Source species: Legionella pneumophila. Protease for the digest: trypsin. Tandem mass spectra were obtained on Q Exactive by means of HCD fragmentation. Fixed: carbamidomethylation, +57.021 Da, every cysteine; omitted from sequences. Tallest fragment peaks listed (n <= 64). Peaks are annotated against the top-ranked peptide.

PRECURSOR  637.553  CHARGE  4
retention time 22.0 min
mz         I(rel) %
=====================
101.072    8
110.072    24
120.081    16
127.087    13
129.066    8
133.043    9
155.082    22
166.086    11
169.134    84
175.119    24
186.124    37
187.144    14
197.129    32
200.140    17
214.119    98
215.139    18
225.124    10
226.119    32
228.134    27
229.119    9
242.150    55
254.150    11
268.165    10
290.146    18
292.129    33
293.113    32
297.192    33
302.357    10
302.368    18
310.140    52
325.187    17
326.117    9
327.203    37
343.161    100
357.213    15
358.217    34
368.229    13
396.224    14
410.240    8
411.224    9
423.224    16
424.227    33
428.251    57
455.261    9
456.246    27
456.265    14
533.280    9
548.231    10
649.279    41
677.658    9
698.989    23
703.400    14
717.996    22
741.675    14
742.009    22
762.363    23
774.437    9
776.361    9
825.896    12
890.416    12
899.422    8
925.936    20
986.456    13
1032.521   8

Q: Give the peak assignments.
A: 175.12 = y1 +R, 290.15 = y2 +D, 548.23 = y4 +EE, 649.28 = y5 +T, 762.36 = y6 +L, 899.42 = y7 +H, 986.46 = y8 +S, 776.36 = y13(2+), 825.90 = y14(2+) +V, 890.42 = y15(2+) +E, 925.94 = y16(2+) +A, 698.99 = y18(3+) +PM[+15.9949], 718.00 = y19(3+) +G, 741.68 = y20(3+) +A, 129.07 = b2 +AG, 226.12 = b3 +P, 325.19 = b4 +V, 396.22 = b5 +A, 101.07 = a2, 297.19 = a4, 368.23 = a5, 228.13 = VAG internal, 254.15 = GPV internal, 268.17 = PVA internal, 343.16 = EVN internal, 110.07 = Imm-H, 742.01 = y20(3+) M+1

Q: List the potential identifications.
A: AGPVAGPM[+15.9949]AEVNHNSLSHLTEEDR
Estimated probability: 0.99
Alternatives: none in contention